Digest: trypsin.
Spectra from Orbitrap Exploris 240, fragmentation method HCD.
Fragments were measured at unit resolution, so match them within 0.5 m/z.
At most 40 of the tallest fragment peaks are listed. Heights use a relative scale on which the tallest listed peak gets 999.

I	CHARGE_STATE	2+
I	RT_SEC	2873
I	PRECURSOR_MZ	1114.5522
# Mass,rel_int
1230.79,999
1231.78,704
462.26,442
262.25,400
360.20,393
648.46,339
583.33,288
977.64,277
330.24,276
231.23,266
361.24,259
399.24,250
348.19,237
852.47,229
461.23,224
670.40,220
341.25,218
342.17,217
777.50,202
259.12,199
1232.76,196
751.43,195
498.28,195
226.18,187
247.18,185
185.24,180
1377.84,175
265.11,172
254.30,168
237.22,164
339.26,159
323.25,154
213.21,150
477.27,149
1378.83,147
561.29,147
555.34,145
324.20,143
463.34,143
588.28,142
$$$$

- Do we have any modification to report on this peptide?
  Modifications to report: none.

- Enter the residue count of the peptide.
  The peptide has 20 residues.

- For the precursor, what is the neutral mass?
  A neutral mass of 2227.090 Da follows from (m/z − 1.00728) × 2.

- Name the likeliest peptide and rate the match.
  YTTEELNFPGVSIESVTVDK
How sure: high

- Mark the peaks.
  262.25,y2 +DK
462.26,y4 +TV
561.29,y5 +V
648.46,y6 +S
777.50,y7 +E
977.64,y9 +SI
1230.79,y12 +PGV
1377.84,y13 +F
265.11,b2 +YT
247.18,b2-18
348.19,b3-18
477.27,b4-18
237.22,a2
463.34,y4 iso1
1231.78,y12 iso1
1378.83,y13 iso1

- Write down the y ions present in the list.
  y2, y4, y5, y6, y7, y9, y12 and y13.

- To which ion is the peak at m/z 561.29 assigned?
  m/z 561.29 is assigned as y5, that is, the last 5 residues (VTVDK), charge 1+.